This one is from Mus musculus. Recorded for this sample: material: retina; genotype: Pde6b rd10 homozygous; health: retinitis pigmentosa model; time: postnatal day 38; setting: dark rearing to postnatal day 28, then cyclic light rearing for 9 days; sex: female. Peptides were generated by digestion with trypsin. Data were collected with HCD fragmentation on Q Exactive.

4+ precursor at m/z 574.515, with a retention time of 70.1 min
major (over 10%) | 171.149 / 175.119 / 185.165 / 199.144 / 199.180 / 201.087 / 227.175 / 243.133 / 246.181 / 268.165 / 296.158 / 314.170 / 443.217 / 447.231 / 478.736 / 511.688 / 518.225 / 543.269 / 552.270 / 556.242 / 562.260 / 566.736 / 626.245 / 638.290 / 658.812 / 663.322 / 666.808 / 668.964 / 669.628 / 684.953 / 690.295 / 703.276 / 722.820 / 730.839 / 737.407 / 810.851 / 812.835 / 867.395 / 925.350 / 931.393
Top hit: IIP[Oxidation]GFMC[Carbamidomethyl]QGGDFTRHN[Deamidated]GTGGR
Assignment confidence: 85%
Other candidates: IIPGFM[Oxidation]C[Carbamidomethyl]QGGDFTRHN[Deamidated]GTGGR - 15%
Monoisotopic mass: 2294.0321 Da
Protein match: Peptidyl-prolyl cis-trans isomerase A (Ppia, P17742)
Species: Mus musculus
Observed mass: 2294.031 Da
Order not shown by the fragments: P3-M6, G10-D11, T13-H15, G17-T18
Explained peaks, assuming the first: 175.119: y1, 199.180: a2, 227.175: b2, 447.231: y5, 478.736: y9^2+, 543.269: y10-H2O^2+, 552.270: y10^2+, 562.260: y6, 638.290: y12^2+, 666.808: y13^2+, 669.628: b18^3+, 690.295: y19^3+, 730.839: y14^2+, 810.851: y15^2+, 867.395: b15^2+